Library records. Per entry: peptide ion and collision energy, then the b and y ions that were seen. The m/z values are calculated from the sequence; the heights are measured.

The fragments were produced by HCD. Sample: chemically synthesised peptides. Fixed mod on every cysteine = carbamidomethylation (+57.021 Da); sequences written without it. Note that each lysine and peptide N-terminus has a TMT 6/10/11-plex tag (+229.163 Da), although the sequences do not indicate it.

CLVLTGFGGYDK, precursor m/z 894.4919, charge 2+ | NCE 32
- 376.276 | 100 <y1>
- 390.201 | 39 <b1>
- 491.303 | 12 <y2>
- 503.285 | 52 <b2>
- 602.353 | 80 <b3>
- 654.366 | 7 <y3>
- 711.387 | 11 <y4>
- 715.437 | 53 <b4>
- 768.409 | 31 <y5>
- 816.485 | 33 <b5>
- 873.507 | 13 <b6>
- 915.477 | 12 <y6>
- 972.499 | 46 <y7>
- 1020.575 | 14 <b7>
- 1073.547 | 54 <y8>
- 1077.596 | 9 <b8>
- 1134.618 | 5 <b9>
- 1186.631 | 48 <y9>
- 1285.699 | 22 <y10>
- 1297.681 | 6 <b10>
- 1398.783 | 15 <y11>
- 1412.708 | 28 <b11>

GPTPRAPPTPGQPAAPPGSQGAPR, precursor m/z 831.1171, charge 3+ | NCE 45
- 172.108 | 20 <y3 2+>
- 175.119 | 18 <y1>
- 272.172 | 27 <y2>
- 287.192 | 24 <b1>
- 343.209 | 6 <y3>
- 369.727 | 27 <b5 2+>
- 384.244 | 4 <b2>
- 385.201 | 20 <y8 2+>
- 400.230 | 18 <y4>
- 405.245 | 4 <b6 2+>
- 433.728 | 22 <y9 2+>
- 453.772 | 8 <b7 2+>
- 485.292 | 45 <b3>
- 502.298 | 7 <b8 2+>
- 528.289 | 8 <y5>
- 552.822 | 13 <b9 2+>
- 601.348 | 2 <b10 2+>
- 615.321 | 11 <y6>
- 629.859 | 15 <b11 2+>
- 672.342 | 28 <y7>
- 693.888 | 44 <b12 2+>
- 738.446 | 15 <b5>
- 742.415 | 9 <b13 2+>
- 769.395 | 79 <y8>
- 777.933 | 13 <b14 2+>
- 809.483 | 8 <b6>
- 813.452 | 6 <b15 2+>
- 841.934 | 2 <y18 2+>
- 866.448 | 100 <y9>
- 906.536 | 2 <b7>
- 937.485 | 29 <y10>
- 1003.589 | 1 <b8>
- 1004.030 | 2 <y21 2+>
- 1008.522 | 21 <y11>
- 1104.636 | 12 <b9>
- 1105.575 | 66 <y12>
- 1159.116 | 1 <b23 2+>
- 1233.633 | 3 <y13>
- 1258.711 | 12 <b11>
- 1290.655 | 6 <y14>
- 1386.769 | 8 <b12>
- 1387.708 | 17 <y15>
- 1483.822 | 1 <b13>
- 1488.755 | 1 <y16>
- 1554.859 | 3 <b14>
- 1585.808 | 3 <y17>
- 1682.861 | 5 <y18>
- 1753.898 | 1 <y19>

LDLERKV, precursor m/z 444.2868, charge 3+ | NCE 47
- 118.086 | 2 <y1>
- 316.226 | 5 <y3 2+>
- 343.254 | 25 <b1>
- 380.748 | 1 <y4 2+>
- 428.758 | 2 <b5 2+>
- 437.290 | 8 <y5 2+>
- 458.281 | 100 <b2>
- 475.344 | 19 <y2>
- 494.803 | 2 <y6 2+>
- 571.365 | 11 <b3>
- 700.408 | 8 <b4>
- 856.509 | 2 <b5>

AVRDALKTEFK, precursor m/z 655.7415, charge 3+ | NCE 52
- 301.207 | 100 <b1>
- 376.276 | 58 <y1>
- 400.276 | 48 <b2>
- 523.344 | 32 <y2>
- 556.377 | 16 <b3>
- 652.387 | 8 <y3>
- 671.404 | 24 <b4>
- 742.441 | 10 <b5>
- 753.434 | 9 <y4>
- 855.525 | 10 <b6>

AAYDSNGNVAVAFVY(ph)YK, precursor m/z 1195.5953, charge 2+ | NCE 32
- 301.207 | 30 <b1>
- 372.244 | 40 <b2>
- 376.276 | 63 <y1>
- 535.308 | 28 <b3>
- 539.339 | 44 <y2>
- 650.335 | 100 <b4>
- 737.367 | 12 <b5>
- 782.369 | 52 <y3>
- 851.410 | 19 <b6>
- 881.437 | 32 <y4>
- 908.431 | 12 <b7>
- 1022.474 | 39 <b8>
- 1028.505 | 46 <y5>
- 1099.543 | 79 <y6>
- 1121.542 | 39 <b9>
- 1192.580 | 39 <b10>
- 1198.611 | 24 <y7>
- 1269.648 | 31 <y8>
- 1291.648 | 50 <b11>
- 1362.685 | 23 <b12>
- 1368.717 | 8 <y9>
- 1482.760 | 6 <y10>
- 1539.781 | 7 <y11>
- 1608.822 | 15 <b14>
- 1740.856 | 17 <y13>

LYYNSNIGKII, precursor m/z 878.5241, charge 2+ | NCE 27
- 343.254 | 37 <b1>
- 506.318 | 25 <b2>
- 602.444 | 4 <y3>
- 659.465 | 20 <y4>
- 669.381 | 15 <b3>
- 756.435 | 76 <b9 2+>
- 772.549 | 5 <y5>
- 783.424 | 10 <b4>
- 812.977 | 100 <b10 2+>
- 886.592 | 6 <y6>
- 973.624 | 8 <y7>
- 984.499 | 5 <b6>
- 1087.667 | 13 <y8>
- 1097.583 | 11 <b7>
- 1250.731 | 13 <y9>
- 1413.794 | 17 <y10>

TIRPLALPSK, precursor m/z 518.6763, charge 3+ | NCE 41
- 280.684 | 17 <y3 2+>
- 300.705 | 11 <b3 2+>
- 331.218 | 12 <b1>
- 349.232 | 2 <b4 2+>
- 376.276 | 25 <y1>
- 405.774 | 8 <b5 2+>
- 441.292 | 16 <b6 2+>
- 444.302 | 15 <b2>
- 463.308 | 35 <y2>
- 497.834 | 10 <b7 2+>
- 546.361 | 5 <b8 2+>
- 555.863 | 3 <y8 2+>
- 560.361 | 100 <y3>
- 589.877 | 3 <b9 2+>
- 600.403 | 5 <b3>
- 612.406 | 3 <y9 2+>
- 673.445 | 14 <y4>
- 697.456 | 2 <b4>
- 744.482 | 7 <y5>
- 810.540 | 4 <b5>
- 857.566 | 1 <y6>
- 881.577 | 9 <b6>
- 954.619 | 9 <y7>
- 994.661 | 9 <b7>
- 1178.746 | 1 <b9>

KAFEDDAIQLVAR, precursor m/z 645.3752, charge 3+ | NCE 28
- 175.119 | 21 <y1>
- 246.156 | 3 <y2>
- 294.218 | 11 <b1 2+>
- 329.736 | 11 <b2 2+>
- 345.224 | 4 <y3>
- 403.270 | 20 <b3 2+>
- 458.309 | 6 <y4>
- 467.792 | 25 <b4 2+>
- 525.305 | 76 <b5 2+>
- 582.819 | 100 <b6 2+>
- 586.367 | 12 <y5>
- 618.337 | 42 <b7 2+>
- 674.879 | 31 <b8 2+>
- 699.451 | 8 <y6>
- 738.909 | 43 <b9 2+>
- 770.488 | 34 <y7>
- 795.451 | 31 <b10 2+>
- 844.985 | 10 <b11 2+>
- 880.503 | 11 <b12 2+>
- 885.515 | 26 <y8>
- 1000.542 | 11 <y9>
- 1129.585 | 6 <y10>
- 1347.690 | 3 <y12>

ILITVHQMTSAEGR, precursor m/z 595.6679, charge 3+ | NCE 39
- 175.119 | 12 <y1>
- 232.140 | 41 <y2>
- 343.254 | 26 <b1>
- 361.183 | 5 <y3>
- 432.220 | 11 <y4>
- 453.802 | 17 <b6 2+>
- 456.338 | 53 <b2>
- 508.733 | 19 <y9 2+>
- 517.832 | 29 <b7 2+>
- 519.252 | 22 <y5>
- 569.422 | 51 <b3>
- 583.352 | 3 <b8 2+>
- 620.300 | 51 <y6>
- 670.470 | 100 <b4>
- 751.340 | 78 <y7>
- 769.539 | 54 <b5>
- 879.399 | 65 <y8>
- 906.597 | 7 <b6>
- 1016.458 | 17 <y9>
- 1115.526 | 2 <y10>

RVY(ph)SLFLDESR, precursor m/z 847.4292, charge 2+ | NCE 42
- 175.119 | 56 <y1>
- 262.151 | 100 <y2>
- 386.271 | 30 <b1>
- 391.194 | 83 <y3>
- 464.746 | 17 <b5 2+>
- 485.340 | 4 <b2>
- 506.221 | 12 <y4>
- 538.281 | 13 <b6 2+>
- 619.305 | 7 <y5>
- 652.336 | 16 <b8 2+>
- 716.857 | 2 <b9 2+>
- 728.369 | 5 <b3>
- 760.373 | 2 <b10 2+>
- 766.373 | 7 <y6>
- 815.401 | 5 <b4>
- 879.457 | 4 <y7>
- 928.485 | 7 <b5>
- 966.489 | 6 <y8>
- 1075.554 | 10 <b6>
- 1188.638 | 4 <b7>
- 1209.519 | 4 <y9>
- 1303.665 | 15 <b8>
- 1308.587 | 4 <y10>
- 1432.708 | 2 <b9>

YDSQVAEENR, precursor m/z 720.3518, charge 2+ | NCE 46
- 175.119 | 69 <y1>
- 289.162 | 63 <y2>
- 393.234 | 23 <b1>
- 418.204 | 25 <y3>
- 508.260 | 72 <b2>
- 547.247 | 6 <y4>
- 595.292 | 38 <b3>
- 618.284 | 13 <y5>
- 717.353 | 9 <y6>
- 723.351 | 100 <b4>
- 822.419 | 29 <b5>
- 845.411 | 4 <y7>
- 893.457 | 14 <b6>
- 932.443 | 37 <y8>
- 1022.499 | 4 <b7>
- 1047.470 | 6 <y9>

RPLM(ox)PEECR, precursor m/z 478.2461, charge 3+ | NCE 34
- 175.119 | 27 <y1>
- 335.150 | 100 <y2>
- 345.647 | 36 <y5 2+>
- 372.225 | 18 <b4 2+>
- 464.192 | 18 <y3>
- 485.273 | 27 <b6 2+>
- 549.794 | 82 <b7 2+>
- 593.235 | 9 <y4>
- 629.810 | 18 <b8 2+>
- 690.288 | 82 <y5>

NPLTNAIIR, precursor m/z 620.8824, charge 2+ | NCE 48
- 175.119 | 79 <y1>
- 288.203 | 13 <y2>
- 344.213 | 100 <b1>
- 401.287 | 7 <y3>
- 441.266 | 15 <b2>
- 472.324 | 9 <y4>
- 554.350 | 21 <b3>
- 586.367 | 7 <y5>
- 655.398 | 16 <b4>
- 687.415 | 8 <y6>
- 769.441 | 27 <b5>
- 800.499 | 4 <y7>
- 840.478 | 12 <b6>
- 897.552 | 12 <y8>
- 953.562 | 1 <b7>